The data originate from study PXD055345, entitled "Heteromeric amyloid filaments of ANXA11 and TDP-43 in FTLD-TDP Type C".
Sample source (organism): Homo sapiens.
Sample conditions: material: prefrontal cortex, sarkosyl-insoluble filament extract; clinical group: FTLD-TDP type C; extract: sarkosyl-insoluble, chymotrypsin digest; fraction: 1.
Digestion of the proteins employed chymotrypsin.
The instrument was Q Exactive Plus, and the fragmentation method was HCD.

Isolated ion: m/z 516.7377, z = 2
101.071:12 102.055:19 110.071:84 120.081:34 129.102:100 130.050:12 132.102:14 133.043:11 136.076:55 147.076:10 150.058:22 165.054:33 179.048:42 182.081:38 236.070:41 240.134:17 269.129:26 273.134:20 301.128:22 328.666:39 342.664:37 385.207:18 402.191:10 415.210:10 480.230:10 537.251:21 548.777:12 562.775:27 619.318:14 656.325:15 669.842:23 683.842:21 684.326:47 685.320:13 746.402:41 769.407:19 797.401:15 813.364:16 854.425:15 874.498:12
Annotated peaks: 179.048 is y1; 236.070 is y2; 480.230 is b4; 537.251 is b5; 269.129 is b5++; 684.326 is b6; 342.664 is b6++; 797.401 is b7; 854.425 is b8; 656.325 is a6; 769.407 is a7; 102.055 is imm E; 110.071 is imm H; 120.081 is imm F; 133.043 is imm C(cam)
Interpretation: RGEHGFIGC[+57.0215], confident
Mass error: +0.1 ppm
Cleavages seen: 5 of 8
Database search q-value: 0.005
Protein: Fascin (FSCN1, Q16658)
Residues: 389-397
Taxon: Homo sapiens
Peptide ends: one end was not made by the enzyme